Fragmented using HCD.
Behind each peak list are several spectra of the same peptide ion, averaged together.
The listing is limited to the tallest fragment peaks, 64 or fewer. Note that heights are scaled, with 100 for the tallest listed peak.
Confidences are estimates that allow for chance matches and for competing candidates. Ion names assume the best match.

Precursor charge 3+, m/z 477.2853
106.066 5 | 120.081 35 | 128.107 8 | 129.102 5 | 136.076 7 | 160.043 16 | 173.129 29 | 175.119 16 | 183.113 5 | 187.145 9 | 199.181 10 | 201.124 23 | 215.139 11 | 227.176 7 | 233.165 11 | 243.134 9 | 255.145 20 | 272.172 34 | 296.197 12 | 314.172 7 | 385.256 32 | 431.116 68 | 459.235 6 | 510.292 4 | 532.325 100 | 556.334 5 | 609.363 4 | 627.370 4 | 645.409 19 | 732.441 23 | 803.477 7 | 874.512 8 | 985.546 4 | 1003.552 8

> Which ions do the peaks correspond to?
y1 at 175.119, y2 at 272.172, y3 at 385.256, y4 at 532.325, y5 at 645.409, y6 at 732.441, y7 at 803.477, y8 at 874.512, y9 at 1003.552, b2 at 201.124, b5 at 556.334, b6 at 627.370, y2-17 at 255.145, y9-18 at 985.546, b2-18 at 183.113, b3-18 at 296.197, b6-18 at 609.363, a2 at 173.129, int TI-28 at 187.145, int IL-28 at 199.181, int TI at 215.139, int IL at 227.176, int LE at 243.134, int LEA at 314.172, Imm-F at 120.081

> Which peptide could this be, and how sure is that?
VTILEAASLFLPR [0.99]

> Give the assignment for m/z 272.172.
Assignment for m/z 272.172: y2, i.e. the last 2 residues (PR), charge 1+.

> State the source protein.
Probable pyridine nucleotide-disulfide oxidoreductase RclA (rclA, P77212), residues 184 to 196.

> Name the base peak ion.
Identity of m/z 532.325: y4 - the last 4 residues (FLPR), charge 1+.

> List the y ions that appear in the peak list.
y1, y2, y3, y4, y5, y6, y7, y8 and y9.